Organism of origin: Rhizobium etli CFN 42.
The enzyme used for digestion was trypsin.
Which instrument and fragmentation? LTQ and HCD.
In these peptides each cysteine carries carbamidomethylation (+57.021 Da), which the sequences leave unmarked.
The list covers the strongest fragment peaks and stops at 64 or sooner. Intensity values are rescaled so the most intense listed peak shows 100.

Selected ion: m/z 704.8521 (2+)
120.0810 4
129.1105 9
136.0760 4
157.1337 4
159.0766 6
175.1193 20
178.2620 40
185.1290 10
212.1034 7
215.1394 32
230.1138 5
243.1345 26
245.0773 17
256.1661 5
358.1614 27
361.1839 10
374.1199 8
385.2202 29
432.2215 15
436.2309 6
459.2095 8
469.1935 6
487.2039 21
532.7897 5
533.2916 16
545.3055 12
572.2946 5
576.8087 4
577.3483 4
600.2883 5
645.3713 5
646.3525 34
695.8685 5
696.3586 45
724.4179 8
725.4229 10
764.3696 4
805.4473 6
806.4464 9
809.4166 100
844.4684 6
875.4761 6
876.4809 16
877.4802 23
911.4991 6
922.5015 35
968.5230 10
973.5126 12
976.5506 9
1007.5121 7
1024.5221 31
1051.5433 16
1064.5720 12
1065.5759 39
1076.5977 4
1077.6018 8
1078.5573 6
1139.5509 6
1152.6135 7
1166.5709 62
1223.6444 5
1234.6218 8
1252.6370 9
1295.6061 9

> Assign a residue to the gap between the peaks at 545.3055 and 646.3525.
The interval measures 101.0470 and matches threonine (T), residue mass 101.0477.

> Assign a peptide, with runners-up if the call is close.
1. LEDEIYTLAGER (confidence 99%)

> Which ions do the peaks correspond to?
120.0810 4 n/a
129.1105 9 n/a
136.0760 4 immonium Y
157.1337 4 internal-LA-CO
159.0766 6 n/a
175.1193 20 y1
178.2620 40 n/a
185.1290 10 internal-LA
212.1034 7 n/a
215.1394 32 a2
230.1138 5 n/a
243.1345 26 b2
245.0773 17 internal-ED
256.1661 5 n/a
358.1614 27 b3
361.1839 10 y3
374.1199 8 internal-EDE
385.2202 29 n/a
432.2215 15 y4
436.2309 6 n/a
459.2095 8 a4
469.1935 6 b4-H2O
487.2039 21 b4
532.7897 5 n/a
533.2916 16 n/a
545.3055 12 y5
572.2946 5 a5
576.8087 4 n/a
577.3483 4 n/a
600.2883 5 b5
645.3713 5 n/a
646.3525 34 y6
695.8685 5 n/a
696.3586 45 n/a
724.4179 8 n/a
725.4229 10 n/a
764.3696 4 n/a
805.4473 6 n/a
806.4464 9 n/a
809.4166 100 y7
844.4684 6 n/a
875.4761 6 n/a
876.4809 16 n/a
877.4802 23 n/a
911.4991 6 n/a
922.5015 35 y8
968.5230 10 n/a
973.5126 12 n/a
976.5506 9 n/a
1007.5121 7 n/a
1024.5221 31 n/a
1051.5433 16 y9
1064.5720 12 n/a
1065.5759 39 n/a
1076.5977 4 n/a
1077.6018 8 n/a
1078.5573 6 n/a
1139.5509 6 n/a
1152.6135 7 n/a
1166.5709 62 y10
1223.6444 5 n/a
1234.6218 8 n/a
1252.6370 9 n/a
1295.6061 9 y11
Likely interfering peptide: RLDFLAQEFNR/2 at m/z 704.87, with b3 = 385.22, y3 = 436.23, b5 = 645.37, y6 = 764.37, b7 = 844.47, b8 = 973.51, y8 = 1024.52, y9 = 1139.55, b10 = 1234.62, y10 = 1252.64